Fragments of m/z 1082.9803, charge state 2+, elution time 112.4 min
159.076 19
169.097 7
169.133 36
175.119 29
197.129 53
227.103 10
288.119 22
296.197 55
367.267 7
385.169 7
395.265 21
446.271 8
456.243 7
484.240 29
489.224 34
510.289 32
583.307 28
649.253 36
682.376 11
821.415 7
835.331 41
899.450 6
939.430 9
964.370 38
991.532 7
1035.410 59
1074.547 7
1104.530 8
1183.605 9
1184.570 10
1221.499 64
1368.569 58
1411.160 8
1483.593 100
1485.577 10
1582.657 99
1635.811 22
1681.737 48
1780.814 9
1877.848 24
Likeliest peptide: SAEPVVVDFWAEWC[Carbamidomethyl]GPC[Carbamidomethyl]R
Probability: 0.99
Other candidates: -
Formula: C97H137N25O28S2; Calculated monoisotopic mass: 2163.9506 Da; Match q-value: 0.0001; Neutral mass: 2163.946 Da
Annotated peaks: 159.076 (b2), 169.133 (int PV-CO), 175.119 (y1), 197.129 (int PV), 227.103 (int EP), 288.119 (b3), 296.197 (int PVV), 385.169 (b4), 395.265 (int PVVV), 456.243 (a5), 484.240 (b5), 489.224 (y4), 510.289 (int PVVVD), 583.307 (b6), 649.253 (y5), 682.376 (b7), 835.331 (y6), 939.430 (y15 2+), 964.370 (y7), 1035.410 (y8), 1221.499 (y9), 1368.569 (y10), 1483.593 (y11), 1582.657 (y12), 1681.737 (y13), 1780.814 (y14), 1877.848 (y15)

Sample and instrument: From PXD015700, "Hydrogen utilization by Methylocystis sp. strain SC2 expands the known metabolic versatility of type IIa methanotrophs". organism=Methylocystis hydrogenophila. Sample details: strain: SC2; material: cells. Digested with trypsin. The instrument in this experiment was Q Exactive.